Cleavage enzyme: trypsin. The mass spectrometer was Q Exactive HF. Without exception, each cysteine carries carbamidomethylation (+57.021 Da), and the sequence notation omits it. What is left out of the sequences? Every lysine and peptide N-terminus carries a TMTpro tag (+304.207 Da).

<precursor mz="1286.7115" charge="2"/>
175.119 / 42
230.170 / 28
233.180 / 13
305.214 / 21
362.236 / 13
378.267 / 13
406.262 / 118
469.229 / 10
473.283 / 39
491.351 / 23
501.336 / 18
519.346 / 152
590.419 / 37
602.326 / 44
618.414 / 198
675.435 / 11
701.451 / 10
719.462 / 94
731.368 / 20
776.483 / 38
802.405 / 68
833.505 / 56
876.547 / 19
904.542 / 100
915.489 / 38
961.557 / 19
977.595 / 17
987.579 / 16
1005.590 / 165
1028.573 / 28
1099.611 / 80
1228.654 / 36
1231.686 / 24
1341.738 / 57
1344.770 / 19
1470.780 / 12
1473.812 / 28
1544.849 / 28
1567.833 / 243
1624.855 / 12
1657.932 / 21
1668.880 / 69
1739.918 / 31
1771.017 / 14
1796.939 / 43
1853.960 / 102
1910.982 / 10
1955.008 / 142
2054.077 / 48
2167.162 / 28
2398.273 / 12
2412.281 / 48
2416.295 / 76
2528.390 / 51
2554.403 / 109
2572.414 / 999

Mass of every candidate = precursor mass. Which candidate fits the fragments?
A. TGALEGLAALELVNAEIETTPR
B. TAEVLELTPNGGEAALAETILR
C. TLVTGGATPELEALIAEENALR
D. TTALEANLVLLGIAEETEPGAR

(C)
Matched b and y ions: 4 for A, 4 for B, 33 for C and 4 for D.

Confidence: near certain
Annotated peaks: y1 at 175.119 | y4 at 473.283 | y5 at 602.326 | y6 at 731.368 | y7 at 802.405 | y8 at 915.489 | y9 at 1028.573 | y10 at 1099.611 | y11 at 1228.654 | y12 at 1341.738 | y13 at 1470.780 | y14 at 1567.833 | y15 at 1668.880 | y16 at 1739.918 | y17 at 1796.939 | y18 at 1853.960 | y19 at 1955.008 | y20 at 2054.077 | y21 at 2167.162 | b1 at 406.262 | b2 at 519.346 | b3 at 618.414 | b4 at 719.462 | b5 at 776.483 | b6 at 833.505 | b7 at 904.542 | b8 at 1005.590 | b10 at 1231.686 | b11 at 1344.770 | b12 at 1473.812 | b13 at 1544.849 | b14 at 1657.932 | b15 at 1771.017 | b2-H2O at 501.336 | b4-H2O at 701.451 | b8-H2O at 987.579 | a1 at 378.267 | a2 at 491.351 | a3 at 590.419 | a7 at 876.547 | a8 at 977.595 | precursor at 2572.414 | internal PELE at 469.229 | cleaved tag at 305.214